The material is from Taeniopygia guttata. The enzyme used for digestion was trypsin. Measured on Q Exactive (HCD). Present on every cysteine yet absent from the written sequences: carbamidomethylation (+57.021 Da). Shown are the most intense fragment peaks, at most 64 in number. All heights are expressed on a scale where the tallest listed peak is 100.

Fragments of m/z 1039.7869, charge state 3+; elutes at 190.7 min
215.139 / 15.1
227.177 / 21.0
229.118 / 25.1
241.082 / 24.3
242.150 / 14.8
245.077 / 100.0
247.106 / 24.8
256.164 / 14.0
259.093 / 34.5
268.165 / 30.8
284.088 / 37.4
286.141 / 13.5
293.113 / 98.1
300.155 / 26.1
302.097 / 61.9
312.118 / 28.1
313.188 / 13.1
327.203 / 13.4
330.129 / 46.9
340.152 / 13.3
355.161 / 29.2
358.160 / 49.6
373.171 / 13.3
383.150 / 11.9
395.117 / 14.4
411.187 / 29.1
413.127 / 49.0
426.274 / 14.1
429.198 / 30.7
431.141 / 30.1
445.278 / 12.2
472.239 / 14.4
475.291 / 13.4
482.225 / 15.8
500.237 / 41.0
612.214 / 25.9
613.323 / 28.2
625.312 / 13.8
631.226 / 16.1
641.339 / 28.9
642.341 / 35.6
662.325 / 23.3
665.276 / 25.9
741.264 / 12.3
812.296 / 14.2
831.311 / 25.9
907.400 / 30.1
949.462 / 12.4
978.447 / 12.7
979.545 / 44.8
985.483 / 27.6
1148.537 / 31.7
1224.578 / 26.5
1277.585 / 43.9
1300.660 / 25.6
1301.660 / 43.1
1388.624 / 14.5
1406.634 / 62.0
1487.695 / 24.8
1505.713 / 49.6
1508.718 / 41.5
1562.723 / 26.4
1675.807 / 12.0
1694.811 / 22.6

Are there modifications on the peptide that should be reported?
None to report.

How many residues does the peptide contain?
Length: 28 residues.

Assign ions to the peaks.
y5 (612.21); y6 (741.26); y7 (812.30); b2 (245.08); b3 (358.16); b4 (429.20); b5 (500.24); b6 (613.32); b9 (985.48); b10 (1148.54); b11 (1277.59); b12 (1406.63); b13 (1505.71); b14 (1562.72); b15 (1675.81); y2-H2O (293.11); b3-H2O (340.15); b4-H2O (411.19); b5-H2O (482.23); b12-H2O (1388.62); b13-H2O (1487.70); a5 (472.24); int DL (229.12); int EE-H2O (241.08); int LAA (256.16); int EE (259.09); int EGD-H2O (284.09); int EVG (286.14); int DLA (300.16); int EGD (302.10); int EAE-H2O (312.12); int EAE (330.13); int EKD-H2O (355.16); int EKD (373.17); int EEGD (431.14)

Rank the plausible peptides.
1. EDLAALEKDYEEVGLDSVEAEAEEGDEY, very high